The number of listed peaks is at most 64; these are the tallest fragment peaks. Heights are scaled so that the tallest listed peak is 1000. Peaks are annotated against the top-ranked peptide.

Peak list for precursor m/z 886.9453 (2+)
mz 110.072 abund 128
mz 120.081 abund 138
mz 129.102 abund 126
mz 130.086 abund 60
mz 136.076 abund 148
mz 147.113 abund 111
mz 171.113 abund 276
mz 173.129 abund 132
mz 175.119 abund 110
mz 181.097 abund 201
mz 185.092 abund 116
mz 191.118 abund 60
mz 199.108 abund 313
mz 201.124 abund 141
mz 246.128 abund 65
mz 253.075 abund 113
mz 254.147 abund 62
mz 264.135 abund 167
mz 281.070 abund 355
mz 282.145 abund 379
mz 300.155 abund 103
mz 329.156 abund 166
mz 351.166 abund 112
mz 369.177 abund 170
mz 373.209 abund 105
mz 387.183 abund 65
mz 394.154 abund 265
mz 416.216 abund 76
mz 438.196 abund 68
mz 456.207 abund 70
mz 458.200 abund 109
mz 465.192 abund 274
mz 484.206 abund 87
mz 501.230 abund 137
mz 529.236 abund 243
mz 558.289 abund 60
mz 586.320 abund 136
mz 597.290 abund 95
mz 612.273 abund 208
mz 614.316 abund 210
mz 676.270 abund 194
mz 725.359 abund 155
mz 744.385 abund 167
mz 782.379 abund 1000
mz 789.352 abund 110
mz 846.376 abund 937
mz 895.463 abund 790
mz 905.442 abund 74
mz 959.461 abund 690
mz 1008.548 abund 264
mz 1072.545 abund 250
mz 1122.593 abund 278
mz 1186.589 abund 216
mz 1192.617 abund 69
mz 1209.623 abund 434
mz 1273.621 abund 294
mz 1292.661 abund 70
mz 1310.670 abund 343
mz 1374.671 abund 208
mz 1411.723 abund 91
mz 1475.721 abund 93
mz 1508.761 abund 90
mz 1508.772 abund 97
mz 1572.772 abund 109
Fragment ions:
- 173.129: a2
- 175.119: y1
- 201.124: b2
- 282.145: internal-PTT-H2O
- 300.155: internal-PTT
- 329.156: y3
- 416.216: internal-TSNL
- 458.200: y4
- 501.230: internal-PTTSN
- 529.236: y5
- 612.273: y6-CH4SO
- 614.316: internal-PTTSNL
- 676.270: y6
- 725.359: y7-CH4SO
- 782.379: y8-CH4SO
- 789.352: y7
- 846.376: y8
- 895.463: y9-CH4SO
- 959.461: y9
- 1008.548: y10-CH4SO
- 1072.545: y10
- 1122.593: y11-CH4SO
- 1186.589: y11
- 1209.623: y12-CH4SO
- 1273.621: y12
- 1310.670: y13-CH4SO
- 1374.671: y13
- 1411.723: y14-CH4SO
- 1475.721: y14
- 1508.772: y15-CH4SO
- 1572.772: y15
ID: LSPTTSNLLGLM[+15.9949]AEN[-17.0265]GR - moderate, 75%
Neutral mass: 1771.876 Da

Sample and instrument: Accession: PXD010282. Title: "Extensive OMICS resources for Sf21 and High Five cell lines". Species in the dataset: Spodoptera frugiperda and Trichoplusia ni. Recorded for this sample: strain: Sf21; material: cells; extract: tryptic peptides, high pH reversed-phase prefractionated; method: MaxQuant Andromeda peak list, HCD FTMS. Enzymatic digestion was performed using trypsin. The peak lists were processed by MaxQuant, which moves fragments of known charge to their 1+ m/z.